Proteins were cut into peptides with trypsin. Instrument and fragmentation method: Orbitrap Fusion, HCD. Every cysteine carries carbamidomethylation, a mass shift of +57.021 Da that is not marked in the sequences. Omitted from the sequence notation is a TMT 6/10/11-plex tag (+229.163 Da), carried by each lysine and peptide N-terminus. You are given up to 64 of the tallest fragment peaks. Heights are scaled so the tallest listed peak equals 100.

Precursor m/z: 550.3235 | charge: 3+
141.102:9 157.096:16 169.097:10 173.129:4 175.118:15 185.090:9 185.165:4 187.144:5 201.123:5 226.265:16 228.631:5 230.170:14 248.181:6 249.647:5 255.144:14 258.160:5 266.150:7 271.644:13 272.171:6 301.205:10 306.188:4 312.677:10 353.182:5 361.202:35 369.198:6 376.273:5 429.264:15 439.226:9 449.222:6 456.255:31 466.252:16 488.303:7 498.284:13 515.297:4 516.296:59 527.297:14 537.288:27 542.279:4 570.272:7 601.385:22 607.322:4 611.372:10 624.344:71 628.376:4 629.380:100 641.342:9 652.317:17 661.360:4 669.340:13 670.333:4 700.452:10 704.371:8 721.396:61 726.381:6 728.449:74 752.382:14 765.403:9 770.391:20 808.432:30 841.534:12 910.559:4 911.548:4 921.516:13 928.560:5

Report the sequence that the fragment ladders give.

The precursor ion (m/z 550.3235, charge 3+) has a neutral mass of 1647.949 Da.

y ions: C-terminus first, starting mass water plus a proton (19.018):
y1 175.118: +156.100 = R
y2 272.171: +97.053 = P
y4 456.255: +184.084 = possibly P + S
y5 527.297: +71.042 = A
y6 624.344: +97.047 = P
y7 721.396: +97.052 = P
y8 808.432: +87.036 = S
y9 921.516: +113.084 = L/I
Mass difference, last y ion to MH+: 727.44 = a gap that this step does not resolve

b series read N-terminus first; origin at a proton (1.007):
b1 301.205: +300.198 = A with the terminal +229.16
b2 429.264: +128.059 = Q
b3 516.296: +87.032 = S
b4 629.380: +113.084 = L/I
b5 728.449: +99.069 = V
b6 841.534: +113.085 = L/I
b7 928.560: +87.026 = S

Partial sequence: AQSLVLSPPA(184.084 Da)PR. L is written for L/I.

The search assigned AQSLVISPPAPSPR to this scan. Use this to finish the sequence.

184.084: PS, 184.085 by calculation
Peptide mass: 1647.951 Da (calculated).

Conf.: 99%
Assigned peaks: 175.118 y1 +R, 272.171 y2 +P, 456.255 y4 +PS, 228.631 y4 2+, 527.297 y5 +A, 624.344 y6 +P, 312.677 y6 2+, 721.396 y7 +P, 361.202 y7 2+, 808.432 y8 +S, 921.516 y9 +I, 301.205 b1 +A, 429.264 b2 +Q, 516.296 b3 +S, 629.380 b4 +L, 728.449 b5 +V, 841.534 b6 +I, 928.560 b7 +S, 255.144 y2-NH3, 439.226 y4-NH3, 607.322 y6-NH3, 704.371 y7-NH3, 498.284 b3-H2O, 611.372 b4-H2O, 910.559 b7-H2O, 488.303 a3, 601.385 a4, 700.452 a5, 141.102 PA-CO internal, 157.096 SP-CO internal, 169.097 PA internal, 173.129 SL-CO internal, 185.090 SP internal, 201.123 SL internal, 266.150 PPA internal, 353.182 SPPA internal, 230.170 intact tag